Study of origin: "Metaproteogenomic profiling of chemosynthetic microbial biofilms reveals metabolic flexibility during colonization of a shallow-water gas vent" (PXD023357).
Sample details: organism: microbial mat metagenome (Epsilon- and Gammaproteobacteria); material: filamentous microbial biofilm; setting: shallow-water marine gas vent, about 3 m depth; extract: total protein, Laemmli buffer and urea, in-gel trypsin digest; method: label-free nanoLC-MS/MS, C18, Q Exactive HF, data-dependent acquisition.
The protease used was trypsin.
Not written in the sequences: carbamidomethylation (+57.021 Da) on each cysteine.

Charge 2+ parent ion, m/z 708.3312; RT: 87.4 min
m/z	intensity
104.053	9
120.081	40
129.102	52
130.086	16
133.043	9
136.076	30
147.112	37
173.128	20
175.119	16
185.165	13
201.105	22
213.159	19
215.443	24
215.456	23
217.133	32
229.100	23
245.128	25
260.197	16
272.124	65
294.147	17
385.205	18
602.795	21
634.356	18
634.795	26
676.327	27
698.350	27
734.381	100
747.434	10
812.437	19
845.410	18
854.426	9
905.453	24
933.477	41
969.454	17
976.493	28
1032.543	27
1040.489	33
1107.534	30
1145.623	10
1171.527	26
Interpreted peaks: 129.102 (y1-H2O+); 120.081 (immonium F); 147.112 (y1+); 1040.489 (y10+); 217.133 (a2+); 1107.534 (y11-CH4SO+); 976.493 (y10-CH4SO+); 676.327 (parent-CH4SO++); 1171.527 (y11+); 634.795 (y12++); 245.128 (b2+); 905.453 (y9-CH4SO+); 602.795 (y12-CH4SO++); 294.147 (y2+); 969.454 (y9+); 130.086 (y1-NH3+); 854.426 (y8+); 104.053 (immonium M)
Proposed peptide: FPMADSTLSTAM[+15.9949]K, 99%
Modifications: oxidation on M12; Chemical formula: C60H98N14O21S2; Share of listed intensity explained: 45%; Cleavages seen: 7 of 12; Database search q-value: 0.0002; Neutral mass: 1414.648 Da